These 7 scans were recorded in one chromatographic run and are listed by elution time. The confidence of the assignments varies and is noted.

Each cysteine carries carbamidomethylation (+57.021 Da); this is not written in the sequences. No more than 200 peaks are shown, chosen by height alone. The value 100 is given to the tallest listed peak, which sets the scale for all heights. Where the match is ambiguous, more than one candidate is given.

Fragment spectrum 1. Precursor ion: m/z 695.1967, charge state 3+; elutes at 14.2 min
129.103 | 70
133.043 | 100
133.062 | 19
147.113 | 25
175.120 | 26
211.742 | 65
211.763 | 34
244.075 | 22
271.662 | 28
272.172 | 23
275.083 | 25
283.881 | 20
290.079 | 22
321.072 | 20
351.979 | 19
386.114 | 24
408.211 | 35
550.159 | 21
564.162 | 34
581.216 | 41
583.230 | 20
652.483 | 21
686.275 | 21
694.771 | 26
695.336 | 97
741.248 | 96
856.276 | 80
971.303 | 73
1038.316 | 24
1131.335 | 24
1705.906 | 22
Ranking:
1. ECNCNCDCDDCCCNK	0.99
Matched intensity: 47% | Bonds covered: 7 of 14
Peaks accounted for: y_1-H2O = 129.103, immonium C(cam) = 133.043, y_1 = 147.113, b_2 = 290.079, b_3-H2O = 386.114, y_4 = 581.216, y_5 = 741.248, y_6 = 856.276, y_7 = 971.303, y_8 = 1131.335

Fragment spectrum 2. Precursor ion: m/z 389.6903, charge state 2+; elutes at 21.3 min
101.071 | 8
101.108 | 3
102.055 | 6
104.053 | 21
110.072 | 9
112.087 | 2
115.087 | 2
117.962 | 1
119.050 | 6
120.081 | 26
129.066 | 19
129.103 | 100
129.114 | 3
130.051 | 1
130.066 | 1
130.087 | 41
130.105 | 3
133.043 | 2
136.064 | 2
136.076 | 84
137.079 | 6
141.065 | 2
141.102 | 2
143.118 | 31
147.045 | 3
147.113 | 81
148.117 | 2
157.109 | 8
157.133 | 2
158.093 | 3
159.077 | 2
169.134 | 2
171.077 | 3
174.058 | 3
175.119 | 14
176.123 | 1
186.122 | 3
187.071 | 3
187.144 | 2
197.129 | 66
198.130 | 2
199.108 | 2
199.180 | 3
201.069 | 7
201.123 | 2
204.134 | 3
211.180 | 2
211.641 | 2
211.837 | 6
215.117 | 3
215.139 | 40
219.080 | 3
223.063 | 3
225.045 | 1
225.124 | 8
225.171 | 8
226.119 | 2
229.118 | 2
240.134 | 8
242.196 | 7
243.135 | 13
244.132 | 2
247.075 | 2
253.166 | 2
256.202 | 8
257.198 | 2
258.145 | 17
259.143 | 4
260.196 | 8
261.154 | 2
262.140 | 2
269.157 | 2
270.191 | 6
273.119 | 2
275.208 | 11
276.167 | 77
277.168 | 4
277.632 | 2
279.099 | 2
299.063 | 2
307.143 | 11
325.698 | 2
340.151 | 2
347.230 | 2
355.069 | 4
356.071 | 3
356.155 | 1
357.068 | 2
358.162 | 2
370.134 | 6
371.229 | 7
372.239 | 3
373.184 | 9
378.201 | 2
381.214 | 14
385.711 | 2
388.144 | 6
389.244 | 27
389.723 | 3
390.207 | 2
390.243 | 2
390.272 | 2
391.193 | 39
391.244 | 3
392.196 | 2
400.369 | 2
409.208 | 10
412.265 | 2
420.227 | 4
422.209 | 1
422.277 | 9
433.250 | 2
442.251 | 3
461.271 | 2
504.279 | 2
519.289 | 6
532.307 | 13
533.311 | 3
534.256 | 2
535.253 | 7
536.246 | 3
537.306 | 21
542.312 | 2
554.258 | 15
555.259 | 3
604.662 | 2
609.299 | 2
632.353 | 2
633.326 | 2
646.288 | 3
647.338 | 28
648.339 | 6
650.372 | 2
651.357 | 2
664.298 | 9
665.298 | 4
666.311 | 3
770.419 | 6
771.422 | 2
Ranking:
1. MDANSLK	0.95
Matched intensity: 28% | Bonds covered: 6 of 6
Peaks accounted for: immonium K = 101.108, immonium M = 104.053, y_1-H2O = 129.103, y_1-NH3 = 130.087, y_1 = 147.113, y_1 isotope = 148.117, a_2 = 219.080, b_2 = 247.075, y_5-NH3^2+ = 258.145, y_2 = 260.196, int ANS = 273.119, y_3 = 347.230, int DANS = 388.144, y_4 = 461.271, y_5 = 532.307, y_5 isotope = 533.311, y_6 = 647.338, y_6 isotope = 648.339

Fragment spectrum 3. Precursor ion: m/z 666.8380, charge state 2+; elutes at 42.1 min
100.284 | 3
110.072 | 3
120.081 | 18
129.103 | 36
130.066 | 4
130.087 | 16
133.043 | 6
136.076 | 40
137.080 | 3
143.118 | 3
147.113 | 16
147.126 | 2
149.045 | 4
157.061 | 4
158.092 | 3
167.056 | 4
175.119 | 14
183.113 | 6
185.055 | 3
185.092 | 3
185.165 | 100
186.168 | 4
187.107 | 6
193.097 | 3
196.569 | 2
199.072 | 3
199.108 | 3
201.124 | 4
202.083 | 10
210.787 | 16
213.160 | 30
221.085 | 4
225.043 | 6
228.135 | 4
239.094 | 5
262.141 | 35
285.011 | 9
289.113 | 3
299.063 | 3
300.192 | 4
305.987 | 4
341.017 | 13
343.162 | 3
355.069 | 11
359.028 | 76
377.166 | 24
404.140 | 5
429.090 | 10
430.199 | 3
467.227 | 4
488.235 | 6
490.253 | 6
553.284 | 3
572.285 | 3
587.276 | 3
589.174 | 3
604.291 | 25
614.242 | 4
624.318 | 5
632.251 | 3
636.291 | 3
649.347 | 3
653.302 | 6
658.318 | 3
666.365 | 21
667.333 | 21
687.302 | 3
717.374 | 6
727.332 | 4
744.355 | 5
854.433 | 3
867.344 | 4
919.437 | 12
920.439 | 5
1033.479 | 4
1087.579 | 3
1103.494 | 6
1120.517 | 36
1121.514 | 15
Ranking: no confident match

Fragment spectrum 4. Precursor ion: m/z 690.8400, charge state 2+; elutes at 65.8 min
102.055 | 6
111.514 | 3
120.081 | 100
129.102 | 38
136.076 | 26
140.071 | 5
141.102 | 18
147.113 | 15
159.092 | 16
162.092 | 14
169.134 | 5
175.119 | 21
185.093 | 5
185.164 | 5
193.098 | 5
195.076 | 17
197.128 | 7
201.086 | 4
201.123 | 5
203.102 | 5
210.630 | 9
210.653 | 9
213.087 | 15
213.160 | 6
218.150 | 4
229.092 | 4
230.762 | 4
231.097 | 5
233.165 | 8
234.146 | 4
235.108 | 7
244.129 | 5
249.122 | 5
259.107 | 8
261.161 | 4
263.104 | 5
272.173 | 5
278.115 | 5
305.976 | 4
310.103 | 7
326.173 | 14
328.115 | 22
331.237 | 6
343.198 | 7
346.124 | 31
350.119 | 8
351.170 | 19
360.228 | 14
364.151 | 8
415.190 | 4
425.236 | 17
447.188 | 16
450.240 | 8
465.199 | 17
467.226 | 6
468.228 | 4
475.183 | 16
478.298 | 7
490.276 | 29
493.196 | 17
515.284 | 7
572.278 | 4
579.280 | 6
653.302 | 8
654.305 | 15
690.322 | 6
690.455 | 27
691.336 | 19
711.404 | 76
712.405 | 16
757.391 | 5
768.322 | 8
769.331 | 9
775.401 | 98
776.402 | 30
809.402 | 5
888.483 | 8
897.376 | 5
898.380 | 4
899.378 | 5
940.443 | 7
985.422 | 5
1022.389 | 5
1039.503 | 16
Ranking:
1. ETDFIPVEVM[Oxidation]GK	0.99
Matched intensity: 54% | Bonds covered: 8 of 11
Peaks accounted for: a_1 = 102.055, immonium F = 120.081, y_1-H2O = 129.102, y_1 = 147.113, a_2 = 203.102, b_2-H2O = 213.087, b_2 = 231.097, int PVE = 326.173, b_3-H2O = 328.115, b_3 = 346.124, y_3 = 351.170, int TDF = 364.151, int PVEV = 425.236, y_4 = 450.240, a_4 = 465.199, b_4-H2O = 475.183, b_4 = 493.196, y_5-CH4SO = 515.284, int PVEVM[Oxidation] = 572.278, y_5 = 579.280, y_7-CH4SO = 711.404, y_7-CH4SO isotope = 712.405, y_7-H2O = 757.391, y_7 = 775.401, y_7 isotope = 776.402, y_8 = 888.483

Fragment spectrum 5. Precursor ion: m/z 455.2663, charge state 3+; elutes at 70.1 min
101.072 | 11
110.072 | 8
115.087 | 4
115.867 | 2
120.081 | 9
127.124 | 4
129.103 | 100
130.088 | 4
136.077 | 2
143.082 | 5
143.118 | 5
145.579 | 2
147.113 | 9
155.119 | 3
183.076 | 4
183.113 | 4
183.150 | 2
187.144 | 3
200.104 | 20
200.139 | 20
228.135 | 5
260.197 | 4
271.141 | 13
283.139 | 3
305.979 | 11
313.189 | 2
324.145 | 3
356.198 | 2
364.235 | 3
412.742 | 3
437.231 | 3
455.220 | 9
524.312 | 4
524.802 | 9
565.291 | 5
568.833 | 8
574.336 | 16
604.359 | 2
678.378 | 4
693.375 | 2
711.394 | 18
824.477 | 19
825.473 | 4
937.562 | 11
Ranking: not identified

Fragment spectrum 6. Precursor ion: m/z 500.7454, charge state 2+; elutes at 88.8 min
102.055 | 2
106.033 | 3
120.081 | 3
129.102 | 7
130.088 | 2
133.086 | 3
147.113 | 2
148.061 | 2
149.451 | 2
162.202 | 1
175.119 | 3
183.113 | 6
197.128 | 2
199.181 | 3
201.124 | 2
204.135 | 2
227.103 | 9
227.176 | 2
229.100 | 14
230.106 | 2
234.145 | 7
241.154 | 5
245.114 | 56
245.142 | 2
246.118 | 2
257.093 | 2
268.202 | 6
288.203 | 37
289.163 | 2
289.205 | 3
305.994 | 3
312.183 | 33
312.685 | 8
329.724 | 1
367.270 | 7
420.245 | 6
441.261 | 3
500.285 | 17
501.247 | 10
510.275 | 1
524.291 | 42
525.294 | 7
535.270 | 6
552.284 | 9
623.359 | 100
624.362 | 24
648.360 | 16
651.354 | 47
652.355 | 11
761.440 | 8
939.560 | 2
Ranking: no confident match

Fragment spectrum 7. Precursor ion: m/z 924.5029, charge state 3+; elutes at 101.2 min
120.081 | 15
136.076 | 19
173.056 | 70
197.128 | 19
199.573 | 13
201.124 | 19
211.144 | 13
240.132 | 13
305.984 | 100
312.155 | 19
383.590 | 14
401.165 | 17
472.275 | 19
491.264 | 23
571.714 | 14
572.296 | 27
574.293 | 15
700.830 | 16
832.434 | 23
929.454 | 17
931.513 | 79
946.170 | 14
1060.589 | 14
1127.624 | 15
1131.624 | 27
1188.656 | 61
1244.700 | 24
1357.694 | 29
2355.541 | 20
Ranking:
1. VDPVYLQNTNNVIIGSIVNIEDITK	0.90
Matched intensity: 38% | Bonds covered: 8 of 24
Peaks accounted for: immonium Y = 136.076, b_3 = 312.155, b_5 = 574.293, y_7 = 832.434, b_8 = 929.454, y_8 = 931.513, y_10 = 1131.624, y_11 = 1188.656, b_12 = 1357.694

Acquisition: The origin of the sample is Clostridioides difficile 630. The study characterises CotL, a spore coat protein of Clostridioides difficile needed for assembly of the spore coat and exosporium. Shotgun proteomics of purified spores was used to identify spore proteins. Only one run, from strain 630 spores, is deposited here. Recorded for this sample: strain: 630; material: spores; extract: total spore proteins, urea 8 M. Peptides were produced with trypsin as the protease. For these measurements the instrument was Q Exactive HF and fragmentation was done by HCD.